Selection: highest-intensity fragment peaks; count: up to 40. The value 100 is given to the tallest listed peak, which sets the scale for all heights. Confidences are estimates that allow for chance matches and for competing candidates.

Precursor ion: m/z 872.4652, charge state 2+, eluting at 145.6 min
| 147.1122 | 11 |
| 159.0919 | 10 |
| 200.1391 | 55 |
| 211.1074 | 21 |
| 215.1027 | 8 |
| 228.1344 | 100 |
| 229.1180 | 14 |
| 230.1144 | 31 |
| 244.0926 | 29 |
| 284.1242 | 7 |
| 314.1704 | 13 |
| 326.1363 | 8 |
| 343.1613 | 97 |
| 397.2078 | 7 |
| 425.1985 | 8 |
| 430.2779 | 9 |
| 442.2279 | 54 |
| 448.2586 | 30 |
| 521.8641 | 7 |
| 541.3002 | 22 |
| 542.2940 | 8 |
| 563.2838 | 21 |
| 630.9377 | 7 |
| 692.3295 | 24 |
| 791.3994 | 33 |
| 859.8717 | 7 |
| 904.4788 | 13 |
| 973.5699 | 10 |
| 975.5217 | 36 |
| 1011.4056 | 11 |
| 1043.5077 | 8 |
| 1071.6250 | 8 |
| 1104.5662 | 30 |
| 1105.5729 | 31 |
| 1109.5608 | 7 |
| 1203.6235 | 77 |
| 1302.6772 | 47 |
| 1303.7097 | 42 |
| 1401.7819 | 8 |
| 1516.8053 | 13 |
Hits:
1. NLDVVVEAIVEDMGIK, high
Mods: none | Calculated mass: 1742.9124 Da | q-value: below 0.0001 | Observed mass: 1742.916 Da | Order not fixed by the main ion series: N1-L2, M13-I15
Peak assignments: 147.11 is y1, 448.26 is y4, 563.28 is y5, 692.33 is y6, 791.40 is y7, 904.48 is y8, 975.52 is y9, 1104.57 is y10, 1203.62 is y11, 1302.68 is y12, 1401.78 is y13, 1516.81 is y14, 228.13 is b2, 343.16 is b3, 442.23 is b4, 541.30 is b5, 211.11 is b2-NH3, 326.14 is b3-NH3, 425.20 is b4-NH3, 200.14 is a2, 215.10 is internal-DV, 229.12 is internal-LD, 314.17 is internal-DVV, 1105.57 is y10 M+1

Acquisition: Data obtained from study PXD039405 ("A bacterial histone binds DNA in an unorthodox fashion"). Recorded for this sample: organism: Bdellovibrio bacteriovorus; material: cells; extract: whole cell extract; method: Q Exactive, HCD, 120 min gradient. Digestion of the proteins employed trypsin. The data were collected using HCD fragmentation.